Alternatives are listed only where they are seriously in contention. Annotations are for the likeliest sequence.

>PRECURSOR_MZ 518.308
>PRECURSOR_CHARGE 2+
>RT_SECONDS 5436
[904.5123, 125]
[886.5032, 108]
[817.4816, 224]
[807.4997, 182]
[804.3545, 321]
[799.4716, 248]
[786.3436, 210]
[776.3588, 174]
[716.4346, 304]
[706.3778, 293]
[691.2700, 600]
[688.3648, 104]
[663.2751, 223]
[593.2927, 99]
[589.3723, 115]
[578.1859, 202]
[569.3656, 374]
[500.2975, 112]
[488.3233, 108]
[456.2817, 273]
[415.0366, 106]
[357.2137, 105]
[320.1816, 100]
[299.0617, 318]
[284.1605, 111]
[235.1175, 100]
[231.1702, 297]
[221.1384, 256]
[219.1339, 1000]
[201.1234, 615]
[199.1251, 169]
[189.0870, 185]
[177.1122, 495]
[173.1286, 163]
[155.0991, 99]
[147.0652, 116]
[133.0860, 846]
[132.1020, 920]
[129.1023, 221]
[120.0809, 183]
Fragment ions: {"120.0809": "imm(F)", "132.1020": "y1", "189.0870": "TS internal", "201.1234": "a2", "219.1339": "y2", "320.1816": "y3", "357.2137": "b3", "456.2817": "b4", "488.3233": "KVLF internal", "569.3656": "b5", "716.4346": "b6", "799.4716": "b7-H2O", "807.4997": "y7", "817.4816": "b7", "886.5032": "b8-H2O", "904.5123": "b8"}
Suggested sequence: DLKVLFTSL (99%)
Modified residues: none; Calculated monoisotopic mass: 1034.6012 Da; Intensity explained: 47%; Observed mass: 1034.601 Da

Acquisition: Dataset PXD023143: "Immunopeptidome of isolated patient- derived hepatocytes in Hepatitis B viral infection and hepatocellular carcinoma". Source organism: Homo sapiens. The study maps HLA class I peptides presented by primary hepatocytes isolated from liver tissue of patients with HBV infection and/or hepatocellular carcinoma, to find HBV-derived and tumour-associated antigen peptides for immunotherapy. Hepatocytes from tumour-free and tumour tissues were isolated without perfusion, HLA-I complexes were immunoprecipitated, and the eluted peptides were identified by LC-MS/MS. Sample details: extract: HLA-I bound peptides (immunoprecipitation). No enzymatic digestion preceded the measurement of these peptides. Instrument: Orbitrap Fusion Lumos, HCD.